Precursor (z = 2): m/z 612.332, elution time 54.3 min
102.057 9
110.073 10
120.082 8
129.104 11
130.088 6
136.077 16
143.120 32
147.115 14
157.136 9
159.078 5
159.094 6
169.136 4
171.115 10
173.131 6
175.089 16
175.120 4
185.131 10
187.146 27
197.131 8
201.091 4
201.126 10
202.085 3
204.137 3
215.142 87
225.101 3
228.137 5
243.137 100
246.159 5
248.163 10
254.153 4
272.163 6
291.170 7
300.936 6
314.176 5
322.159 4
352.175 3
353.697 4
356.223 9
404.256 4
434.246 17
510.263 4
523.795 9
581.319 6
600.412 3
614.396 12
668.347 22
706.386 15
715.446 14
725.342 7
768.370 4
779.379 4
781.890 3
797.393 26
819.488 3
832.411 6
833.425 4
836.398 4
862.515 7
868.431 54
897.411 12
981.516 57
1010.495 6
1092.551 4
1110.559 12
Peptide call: LEIAESFWTK
Conf.: good
Modified residues: none; Chemical formula: C58H86N12O17; Monoisotopic mass: 1222.6234 Da; Intensity explained: 60%; Observed mass: 1222.649 Da
Assignments:
102.057 9 imm(E)
110.073 10 ?
120.082 8 imm(F)
129.104 11 y1-18
130.088 6 y1-17
136.077 16 ?
143.120 32 ?
147.115 14 y1
157.136 9 internal-IA-28
159.078 5 ?
159.094 6 imm(W)
169.136 4 ?
171.115 10 ?
173.131 6 ?
175.089 16 ?
175.120 4 ?
185.131 10 internal-IA
187.146 27 ?
197.131 8 ?
201.091 4 internal-AE
201.126 10 ?
202.085 3 ?
204.137 3 ?
215.142 87 a2
225.101 3 ?
228.137 5 ?
243.137 100 b2
246.159 5 ?
248.163 10 y2
254.153 4 ?
272.163 6 ?
291.170 7 ?
300.936 6 ?
314.176 5 internal-EIA
322.159 4 ?
352.175 3 ?
353.697 4 ?
356.223 9 b3
404.256 4 ?
434.246 17 y3
510.263 4 ?
523.795 9 ?
581.319 6 y4
600.412 3 ?
614.396 12 ?
668.347 22 y5
706.386 15 ?
715.446 14 ?
725.342 7 ?
768.370 4 ?
779.379 4 y6-18
781.890 3 ?
797.393 26 y6
819.488 3 ?
832.411 6 ?
833.425 4 ?
836.398 4 ?
862.515 7 ?
868.431 54 y7
897.411 12 ?
981.516 57 y8
1010.495 6 ?
1092.551 4 y9-18
1110.559 12 y9

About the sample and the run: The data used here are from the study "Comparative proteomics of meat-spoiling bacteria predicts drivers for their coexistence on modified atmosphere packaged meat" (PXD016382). Sample conditions: material: bacterial cells; medium: meat simulation medium; time: exponential growth phase. For digestion, trypsin was used. These are HCD spectra acquired on Q Exactive HF-X.